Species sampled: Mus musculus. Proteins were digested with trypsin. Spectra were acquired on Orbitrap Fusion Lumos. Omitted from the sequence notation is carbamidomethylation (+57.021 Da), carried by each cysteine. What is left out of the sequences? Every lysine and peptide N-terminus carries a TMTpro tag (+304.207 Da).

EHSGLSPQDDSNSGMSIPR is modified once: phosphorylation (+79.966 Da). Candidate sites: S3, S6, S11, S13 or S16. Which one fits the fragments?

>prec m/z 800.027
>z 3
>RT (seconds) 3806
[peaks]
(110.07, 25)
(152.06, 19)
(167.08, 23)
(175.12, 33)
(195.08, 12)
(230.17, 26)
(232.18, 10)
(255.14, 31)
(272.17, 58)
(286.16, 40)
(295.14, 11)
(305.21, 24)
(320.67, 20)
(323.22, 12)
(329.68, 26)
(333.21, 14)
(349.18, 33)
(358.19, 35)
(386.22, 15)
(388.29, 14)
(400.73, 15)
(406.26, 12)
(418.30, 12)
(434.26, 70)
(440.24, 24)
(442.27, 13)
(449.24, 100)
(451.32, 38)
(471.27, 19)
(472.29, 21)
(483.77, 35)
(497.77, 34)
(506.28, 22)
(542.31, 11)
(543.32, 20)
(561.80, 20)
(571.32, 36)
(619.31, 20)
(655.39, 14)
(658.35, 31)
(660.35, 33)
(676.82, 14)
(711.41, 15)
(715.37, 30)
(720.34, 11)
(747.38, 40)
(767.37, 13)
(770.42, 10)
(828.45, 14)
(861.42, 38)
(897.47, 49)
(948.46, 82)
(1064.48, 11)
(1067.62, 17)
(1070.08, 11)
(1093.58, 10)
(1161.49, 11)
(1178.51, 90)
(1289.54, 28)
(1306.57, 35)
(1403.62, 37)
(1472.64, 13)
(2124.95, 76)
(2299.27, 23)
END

b4++ at 358.19, b3 at 658.35 and b4 at 715.37 can be explained by S6 but not by S3. Take y9 at 948.46, y11 at 1178.51 and y13 at 1403.62: this evidence fits S6 and not S11. It is S6, and not S13, that fits y7 at 747.38, y9 at 948.46 and y11 at 1178.51. Position of the modification: S6. Written out: EHSGLS[+79.9663]PQDDSNSGMSIPR.

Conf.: firm
Labelled peaks: 110.07: imm. H, 175.12: y1, 255.14: y2-NH3, 272.17: y2, 286.16: b2++, 305.21: tag ion, 320.67: b3-H2O++, 329.68: b3++, 349.18: b4-H2O++, 358.19: b4++, 406.26: a1, 434.26: b1, 449.24: b6-H3PO4++, 472.29: y4, 497.77: b7-H3PO4++, 543.32: a2, 561.80: b8-H3PO4++, 571.32: b2, 619.31: b9-H3PO4++, 658.35: b3, 660.35: y6, 676.82: b10-H3PO4++, 715.37: b4, 720.34: b11-H3PO4++, 747.38: y7, 767.37: parent-H3PO4+++, 828.45: b5, 861.42: y8, 897.47: b6-H3PO4, 948.46: y9, 1161.49: y11-NH3, 1178.51: y11, 1289.54: y12-NH3, 1306.57: y12, 1403.62: y13, 1472.64: y14-H3PO4